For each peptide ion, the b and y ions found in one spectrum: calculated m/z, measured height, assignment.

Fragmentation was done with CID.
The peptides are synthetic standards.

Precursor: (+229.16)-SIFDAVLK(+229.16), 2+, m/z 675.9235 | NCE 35
317.2022 ... 18 b(1)
376.2757 ... 29 y(1)
430.2863 ... 20 b(2)
489.3598 ... 34 y(2)
517.8260 ... 2 y(7)^2
577.3547 ... 15 b(3)
588.4282 ... 16 y(3)
659.4653 ... 97 y(4)
692.3817 ... 100 b(4)
763.4188 ... 21 b(5)
774.4922 ... 20 y(5)
862.4872 ... 31 b(6)
921.5607 ... 33 y(6)
975.5712 ... 18 b(7)
1034.6448 ... 12 y(7)

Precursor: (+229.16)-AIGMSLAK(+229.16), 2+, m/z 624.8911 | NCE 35
301.2073 ... 58 b(1)
376.2757 ... 37 y(1)
414.2914 ... 43 b(2)
447.3128 ... 41 y(2)
471.3128 ... 26 b(3)
560.3969 ... 21 y(3)
602.3533 ... 32 b(4)
647.4290 ... 41 y(4)
689.3854 ... 24 b(5)
778.4694 ... 21 y(5)
802.4694 ... 23 b(6)
835.4909 ... 100 y(6)
873.5065 ... 27 b(7)
948.5750 ... 59 y(7)

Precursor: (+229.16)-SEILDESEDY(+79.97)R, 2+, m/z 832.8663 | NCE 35
317.2022 ... 4 b(1)
418.1486 ... 90 y(2)
446.2448 ... 20 b(2)
533.1755 ... 8 y(3)
559.3289 ... 19 b(3)
662.2181 ... 1 y(4)
672.4130 ... 18 b(4)
749.2502 ... 20 y(5)
787.4399 ... 87 b(5)
878.2928 ... 20 y(6)
916.4825 ... 24 b(6)
993.3197 ... 14 y(7)
1003.5145 ... 6 b(7)
1106.4038 ... 17 y(8)
1132.5571 ... 12 b(8)
1219.4878 ... 12 y(9)
1247.5841 ... 100 b(9)
1348.5304 ... 2 y(10)
1490.6138 ... 4 b(10)

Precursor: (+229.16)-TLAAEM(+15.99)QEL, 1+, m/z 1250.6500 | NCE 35
444.3019 ... 14 b(2)
515.3391 ... 30 b(3)
536.2385 ... 1 y(4)
586.3762 ... 27 b(4)
715.4188 ... 79 b(5)
736.3182 ... 1 y(6)
807.3553 ... 2 y(7)
862.4542 ... 21 b(6)
920.4393 ... 7 y(8)
990.5128 ... 37 b(7)
1119.5553 ... 100 b(8)

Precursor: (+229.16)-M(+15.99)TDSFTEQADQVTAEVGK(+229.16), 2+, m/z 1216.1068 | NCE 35
376.2757 ... 7 y(1)
433.2972 ... 29 y(2)
532.3656 ... 29 y(3)
593.2802 ... 29 b(3)
661.4082 ... 21 y(4)
732.4453 ... 21 y(5)
827.3807 ... 7 b(5)
833.4930 ... 50 y(6)
928.4283 ... 7 b(6)
932.5614 ... 14 y(7)
1057.4709 ... 21 b(7)
1060.6200 ... 86 y(8)
1175.6470 ... 100 y(9)
1246.6841 ... 21 y(10)
1256.5667 ... 14 b(9)
1371.5936 ... 50 b(10)
1374.7427 ... 21 y(11)
1499.6521 ... 14 b(11)
1503.7853 ... 14 y(12)
1598.7206 ... 21 b(12)
1604.8329 ... 21 y(13)
1751.9014 ... 7 y(14)
1770.8054 ... 7 b(14)
1838.9333 ... 71 y(15)
1899.8479 ... 14 b(15)
1998.9164 ... 21 b(16)

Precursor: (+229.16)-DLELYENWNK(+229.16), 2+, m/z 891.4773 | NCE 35
345.1971 ... 44 b(1)
376.2757 ... 25 y(1)
458.2812 ... 21 b(2)
490.3187 ... 31 y(2)
587.3238 ... 100 b(3)
676.3979 ... 42 y(3)
700.4079 ... 75 b(4)
719.3824 ... 2 y(9)^2
790.4409 ... 68 y(4)
863.4712 ... 49 b(5)
919.4835 ... 51 y(5)
992.5138 ... 65 b(6)
1082.5469 ... 80 y(6)
1106.5568 ... 33 b(7)
1195.6309 ... 70 y(7)
1292.6360 ... 24 b(8)
1324.6735 ... 30 y(8)
1406.6790 ... 20 b(9)
1437.7576 ... 30 y(9)

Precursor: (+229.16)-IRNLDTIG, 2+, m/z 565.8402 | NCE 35
189.1234 ... 1 y(2)
343.2543 ... 2 b(1)
421.2583 ... 100 b(5)^2
471.7821 ... 35 b(6)^2
499.3554 ... 3 b(2)
518.2820 ... 2 y(5)
528.3242 ... 37 b(7)^2
788.4261 ... 2 y(7)
841.5093 ... 3 b(5)
942.5570 ... 6 b(6)

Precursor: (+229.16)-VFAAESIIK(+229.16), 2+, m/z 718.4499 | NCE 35
329.2386 ... 52 b(1)
376.2757 ... 65 y(1)
476.3070 ... 48 b(2)
489.3598 ... 69 y(2)
547.3442 ... 57 b(3)
602.4438 ... 22 y(3)
618.3813 ... 48 b(4)
689.4759 ... 76 y(4)
747.4238 ... 61 b(5)
818.5185 ... 39 y(5)
834.4559 ... 38 b(6)
889.5556 ... 57 y(6)
947.5400 ... 32 b(7)
960.5927 ... 49 y(7)
1060.6240 ... 37 b(8)
1107.6611 ... 100 y(8)

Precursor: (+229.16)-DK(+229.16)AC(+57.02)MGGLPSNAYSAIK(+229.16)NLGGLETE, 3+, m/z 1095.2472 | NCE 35
345.1971 ... 11 b(1)
387.2497 ... 1 b(3)^2
467.2650 ... 8 b(4)^2
532.7853 ... 10 b(5)^2
548.2562 ... 3 y(5)
561.2960 ... 12 b(6)^2
589.8068 ... 56 b(7)^2
595.3349 ... 1 y(9)^2
605.2777 ... 5 y(6)
646.3488 ... 100 b(8)^2
687.3955 ... 3 y(11)^2
694.8752 ... 11 b(9)^2
702.4550 ... 4 b(2)
718.3618 ... 4 y(7)
730.9116 ... 3 y(12)^2
738.3912 ... 15 b(10)^2
773.4922 ... 5 b(3)
795.4127 ... 49 b(11)^2
812.4432 ... 7 y(13)^2
830.9312 ... 69 b(12)^2
832.4047 ... 62 y(8)
847.9617 ... 3 y(14)^2
904.9832 ... 8 y(15)^2
912.4629 ... 49 b(13)^2
933.5228 ... 10 b(4)
948.4992 ... 15 y(16)^2
955.9789 ... 33 b(14)^2
991.4974 ... 10 b(15)^2
997.0256 ... 40 y(17)^2
1048.0394 ... 45 b(16)^2
1053.5676 ... 7 y(18)^2
1064.5634 ... 23 b(5)
1110.5891 ... 1 y(20)^2
1121.5847 ... 7 b(6)
1178.6062 ... 15 b(7)
1189.6626 ... 38 y(9)
1226.6685 ... 53 b(17)^2
1256.1246 ... 1 y(22)^2
1283.6898 ... 30 b(18)^2
1291.6903 ... 81 b(8)
1302.7467 ... 19 y(10)
1373.7838 ... 14 y(11)
1388.7430 ... 8 b(9)
1397.2534 ... 3 b(21)^2
1460.8158 ... 27 y(12)
1470.2722 ... 1 y(24)^2
1475.7750 ... 3 b(10)
1589.8180 ... 4 b(11)
1623.8792 ... 10 y(13)
1660.8551 ... 4 b(12)
1694.9163 ... 4 y(14)
1808.9591 ... 1 y(15)
1993.0439 ... 7 y(17)

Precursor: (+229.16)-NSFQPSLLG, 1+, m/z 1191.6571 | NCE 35
344.2131 ... 2 b(1)
431.2452 ... 7 b(2)
486.2922 ... 1 y(5)
578.3136 ... 18 b(3)
706.3721 ... 100 b(4)
803.4249 ... 2 b(5)
890.4570 ... 18 b(6)
1003.5410 ... 56 b(7)
1116.6251 ... 90 b(8)

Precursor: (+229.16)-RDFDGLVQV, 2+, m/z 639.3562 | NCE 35
246.1448 ... 3 y(2)
345.2133 ... 2 y(3)
382.2004 ... 19 b(4)^2
386.2713 ... 2 b(1)
410.7112 ... 1 b(5)^2
458.2973 ... 2 y(4)
467.2532 ... 5 b(6)^2
501.2982 ... 9 b(2)
515.3188 ... 3 y(5)
516.7874 ... 22 b(7)^2
580.8167 ... 100 b(8)^2
630.3457 ... 26 y(6)
648.3667 ... 1 b(3)
763.3936 ... 22 b(4)
777.4141 ... 2 y(7)
820.4151 ... 1 b(5)
933.4991 ... 7 b(6)
1032.5675 ... 14 b(7)